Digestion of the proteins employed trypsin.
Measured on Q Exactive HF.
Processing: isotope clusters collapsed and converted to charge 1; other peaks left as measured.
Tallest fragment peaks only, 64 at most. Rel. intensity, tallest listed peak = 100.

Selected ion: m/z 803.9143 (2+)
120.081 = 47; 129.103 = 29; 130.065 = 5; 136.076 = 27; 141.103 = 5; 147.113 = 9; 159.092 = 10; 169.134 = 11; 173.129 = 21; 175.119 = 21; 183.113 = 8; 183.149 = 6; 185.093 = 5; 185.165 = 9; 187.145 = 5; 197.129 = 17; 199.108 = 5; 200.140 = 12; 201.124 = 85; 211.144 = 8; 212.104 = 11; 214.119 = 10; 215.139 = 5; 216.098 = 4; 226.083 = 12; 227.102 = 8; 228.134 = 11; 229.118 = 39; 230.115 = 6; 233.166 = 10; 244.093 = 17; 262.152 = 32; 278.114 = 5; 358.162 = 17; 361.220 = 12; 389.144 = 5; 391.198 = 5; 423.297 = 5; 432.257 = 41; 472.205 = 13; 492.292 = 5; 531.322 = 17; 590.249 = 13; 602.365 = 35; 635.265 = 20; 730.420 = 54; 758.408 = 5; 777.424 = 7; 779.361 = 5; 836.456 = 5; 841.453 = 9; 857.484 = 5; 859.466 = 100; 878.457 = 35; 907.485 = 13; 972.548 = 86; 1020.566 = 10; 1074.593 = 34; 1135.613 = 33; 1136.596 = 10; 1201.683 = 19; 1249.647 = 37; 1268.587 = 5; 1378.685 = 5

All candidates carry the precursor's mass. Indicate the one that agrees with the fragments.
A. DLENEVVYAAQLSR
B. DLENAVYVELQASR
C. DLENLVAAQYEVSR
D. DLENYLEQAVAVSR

Chosen: D (DLENYLEQAVAVSR). The matched b and y ions number 9 for A, 8 for B, 9 for C and 16 for D.

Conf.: very likely, 90%
Fragment ions:
136.076	imm. Y
175.119	y1
201.124	a2
216.098	internal EN-CO
226.083	internal EN-H2O
229.118	b2
244.093	internal EN
262.152	y2
278.114	internal NY
358.162	b3
361.220	y3
391.198	internal NYL
432.257	y4
472.205	b4
531.322	y5
602.365	y6
635.265	b5
730.420	y7
841.453	y8-H2O
859.466	y8
972.548	y9
1135.613	y10
1249.647	y11
1378.685	y12